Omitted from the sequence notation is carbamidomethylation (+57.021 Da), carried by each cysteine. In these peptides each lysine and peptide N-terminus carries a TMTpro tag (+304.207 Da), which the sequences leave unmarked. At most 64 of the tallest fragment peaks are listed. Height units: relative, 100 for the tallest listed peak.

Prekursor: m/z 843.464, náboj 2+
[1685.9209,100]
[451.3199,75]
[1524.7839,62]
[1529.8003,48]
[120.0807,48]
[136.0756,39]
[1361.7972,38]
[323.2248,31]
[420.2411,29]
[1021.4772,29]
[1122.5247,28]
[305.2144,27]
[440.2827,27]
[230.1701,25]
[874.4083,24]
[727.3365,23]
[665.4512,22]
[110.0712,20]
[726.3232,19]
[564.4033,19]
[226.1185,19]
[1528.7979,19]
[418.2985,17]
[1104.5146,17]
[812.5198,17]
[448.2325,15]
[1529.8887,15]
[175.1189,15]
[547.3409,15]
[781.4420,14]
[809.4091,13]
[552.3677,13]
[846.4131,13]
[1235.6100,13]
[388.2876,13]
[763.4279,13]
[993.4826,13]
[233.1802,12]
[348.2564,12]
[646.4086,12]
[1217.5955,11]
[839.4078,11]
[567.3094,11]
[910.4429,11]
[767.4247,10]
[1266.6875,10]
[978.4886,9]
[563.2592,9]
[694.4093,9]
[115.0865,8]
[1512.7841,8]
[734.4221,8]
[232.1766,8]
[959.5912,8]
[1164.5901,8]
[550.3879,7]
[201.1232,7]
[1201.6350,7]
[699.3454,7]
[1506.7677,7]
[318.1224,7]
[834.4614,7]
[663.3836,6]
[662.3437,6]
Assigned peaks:
y1 +K 451.32
y2 +I 564.40
y3 +T 665.45
y4 +F 812.52
y5 +F 959.59
y7 +FC 1266.69
b1 +D 420.24
b2 +F 567.31
b3 +C 727.34
b4 +F 874.41
b5 +F 1021.48
b6 +T 1122.52
b7 +I 1235.61
b6-H2O 1104.51
b7-H2O 1217.60
a3 699.35
a4 846.41
a5 993.48
p-H2O^2 834.46
p 1685.92
Imm-F 120.08
cleaved tag 305.21
Putative peptide: DFCFFTIK
Estimated probability: 0.99
Competing matches: none found
Modified residues: only the fixed ones
Formula: C68[13C]14H122N12[15N]4O19S
Intensity explained: 45%
Bond coverage: 7 of 7
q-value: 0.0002

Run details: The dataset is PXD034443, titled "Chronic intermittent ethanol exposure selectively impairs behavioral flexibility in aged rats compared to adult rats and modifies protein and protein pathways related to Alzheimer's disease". Sample species: Rattus norvegicus. Proteolytic enzyme: trypsin. The peptides were measured on Q Exactive HF.